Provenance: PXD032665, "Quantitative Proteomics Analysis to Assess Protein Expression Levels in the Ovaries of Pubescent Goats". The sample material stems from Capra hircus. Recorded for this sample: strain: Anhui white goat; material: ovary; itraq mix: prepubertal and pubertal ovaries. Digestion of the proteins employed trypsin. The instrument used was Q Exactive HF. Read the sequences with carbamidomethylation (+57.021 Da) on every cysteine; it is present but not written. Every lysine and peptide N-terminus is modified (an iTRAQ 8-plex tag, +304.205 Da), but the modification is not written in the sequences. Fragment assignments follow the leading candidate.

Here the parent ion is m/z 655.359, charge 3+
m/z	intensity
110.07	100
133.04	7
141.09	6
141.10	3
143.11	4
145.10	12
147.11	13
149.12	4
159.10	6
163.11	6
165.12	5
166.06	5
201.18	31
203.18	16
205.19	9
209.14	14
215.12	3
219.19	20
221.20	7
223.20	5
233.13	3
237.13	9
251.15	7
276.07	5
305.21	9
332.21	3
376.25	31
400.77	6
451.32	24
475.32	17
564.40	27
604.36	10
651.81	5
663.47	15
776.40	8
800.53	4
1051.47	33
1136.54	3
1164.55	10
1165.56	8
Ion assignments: 451.32 y1 | 564.40 y2 | 663.47 y3 | 800.53 y4 | 400.77 y4²⁺ | 376.25 b1 | 475.32 b2 | 604.36 b3 | 776.40 b5 | 1051.47 b7 | 1164.55 b8 | 209.14 internal-HV-CO | 237.13 internal-HV | 251.15 internal-IH | 110.07 immonium H | 133.04 immonium C(cam) | 305.21 cleaved tag
Candidate: AVEGDCDIHVLK (99%)
Formula: C71[13C]14H142N22[15N]2O26S | Theoretical neutral mass: 1963.0658 Da | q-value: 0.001 | Neutral mass: 1963.055 Da | Termini: one end was not made by the enzyme | Order taken from the database: G4-D5, C6-D7